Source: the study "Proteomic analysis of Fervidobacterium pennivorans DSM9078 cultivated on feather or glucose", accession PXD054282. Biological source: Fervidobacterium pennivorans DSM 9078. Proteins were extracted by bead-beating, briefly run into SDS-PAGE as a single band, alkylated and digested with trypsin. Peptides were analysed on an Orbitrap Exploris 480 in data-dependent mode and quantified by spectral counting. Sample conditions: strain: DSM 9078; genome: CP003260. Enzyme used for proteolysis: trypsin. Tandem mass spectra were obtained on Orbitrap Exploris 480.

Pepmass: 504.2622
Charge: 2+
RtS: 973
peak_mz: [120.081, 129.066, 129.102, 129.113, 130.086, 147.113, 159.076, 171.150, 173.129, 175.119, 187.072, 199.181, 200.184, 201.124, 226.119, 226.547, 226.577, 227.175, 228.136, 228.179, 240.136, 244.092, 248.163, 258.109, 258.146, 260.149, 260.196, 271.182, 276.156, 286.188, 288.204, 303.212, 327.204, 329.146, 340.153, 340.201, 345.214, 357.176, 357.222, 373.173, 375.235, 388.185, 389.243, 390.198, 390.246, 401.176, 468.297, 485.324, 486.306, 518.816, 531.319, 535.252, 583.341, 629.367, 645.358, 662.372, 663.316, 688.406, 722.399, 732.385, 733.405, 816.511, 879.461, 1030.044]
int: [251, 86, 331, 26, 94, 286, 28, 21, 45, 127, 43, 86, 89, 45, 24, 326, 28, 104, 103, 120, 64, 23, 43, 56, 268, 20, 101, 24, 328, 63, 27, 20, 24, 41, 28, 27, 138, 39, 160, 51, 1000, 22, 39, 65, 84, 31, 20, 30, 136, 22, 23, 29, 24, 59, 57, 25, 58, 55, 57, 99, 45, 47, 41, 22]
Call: GAFSGKDPTK - firm
PTMs: none
Matched intensity: 26%
From protein: S-adenosylmethionine synthase (metK, H9UAG0)
Position in protein: 272-281
Neutral mass: 1006.510 Da
Explained peaks: 147.113 y_1, 248.163 y_2, 345.214 y_3, 645.358 y_6, 732.385 y_7, 879.461 y_8, 129.066 b_2, 663.316 b_7, 129.102 y_1-H2O, 130.086 y_1-NH3, 327.204 y_3-H2O, 120.081 immonium F